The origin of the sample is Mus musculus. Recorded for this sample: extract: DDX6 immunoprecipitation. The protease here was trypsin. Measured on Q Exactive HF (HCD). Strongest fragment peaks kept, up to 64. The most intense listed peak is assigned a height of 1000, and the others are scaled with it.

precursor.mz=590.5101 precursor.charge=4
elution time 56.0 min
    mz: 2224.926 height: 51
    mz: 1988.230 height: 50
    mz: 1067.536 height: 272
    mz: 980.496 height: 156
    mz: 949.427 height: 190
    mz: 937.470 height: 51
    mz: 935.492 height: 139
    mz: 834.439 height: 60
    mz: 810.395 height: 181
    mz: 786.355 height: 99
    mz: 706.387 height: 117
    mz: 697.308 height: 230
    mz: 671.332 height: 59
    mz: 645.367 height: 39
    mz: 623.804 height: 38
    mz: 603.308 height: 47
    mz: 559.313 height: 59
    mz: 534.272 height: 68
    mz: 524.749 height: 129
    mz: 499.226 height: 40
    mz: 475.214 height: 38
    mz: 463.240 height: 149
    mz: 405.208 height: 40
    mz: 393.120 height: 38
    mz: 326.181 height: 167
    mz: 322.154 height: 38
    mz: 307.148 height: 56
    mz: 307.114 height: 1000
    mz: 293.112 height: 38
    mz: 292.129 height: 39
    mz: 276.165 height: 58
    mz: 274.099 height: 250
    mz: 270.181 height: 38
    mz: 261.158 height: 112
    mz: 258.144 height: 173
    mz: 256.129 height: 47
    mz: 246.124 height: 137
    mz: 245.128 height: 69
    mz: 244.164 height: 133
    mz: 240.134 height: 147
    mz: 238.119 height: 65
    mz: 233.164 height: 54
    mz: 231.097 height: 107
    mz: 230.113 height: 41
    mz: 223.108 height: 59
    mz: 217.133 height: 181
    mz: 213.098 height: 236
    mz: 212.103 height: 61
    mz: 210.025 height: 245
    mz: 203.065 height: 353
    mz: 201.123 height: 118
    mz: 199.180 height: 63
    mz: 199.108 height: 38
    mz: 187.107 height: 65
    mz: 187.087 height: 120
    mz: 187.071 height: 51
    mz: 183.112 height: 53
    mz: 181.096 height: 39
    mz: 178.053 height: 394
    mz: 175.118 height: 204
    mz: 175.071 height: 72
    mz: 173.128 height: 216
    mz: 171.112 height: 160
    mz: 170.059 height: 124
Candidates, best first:
* SDAVSWYSC[+57.0215]GPTVYDHAHLGH (prob. 99%)
Mods: carbamidomethylation on C9
Molecular formula: C104H143N29O33S
Theoretical neutral mass: 2358.0124 Da
Error: -0.5 ppm
Matched intensity: 29%
Protein: Probable cysteine--tRNA ligase, mitochondrial (Cars2, Q8BYM8)
Position in protein: 55-75
Organism: Mus musculus
Neutral mass: 2358.011 Da
Cleavage: one end was not made by the enzyme
Residues whose order the peaks leave open: S1-D2, V4-G10, P11-T12, G20-H21
What each peak is: 203.065 b2, 274.099 b3, 213.098 y2, 949.427 y8, 258.144 AVS internal, 326.181 y3, 463.240 y4, 240.134 AVS-H2O internal, 524.749 y9++, 786.355 y7, 175.071 a2, 534.272 y5, 238.119 GPT-H2O internal, 671.332 y6, 256.129 GPT internal, 623.804 y11++, 475.214 y8++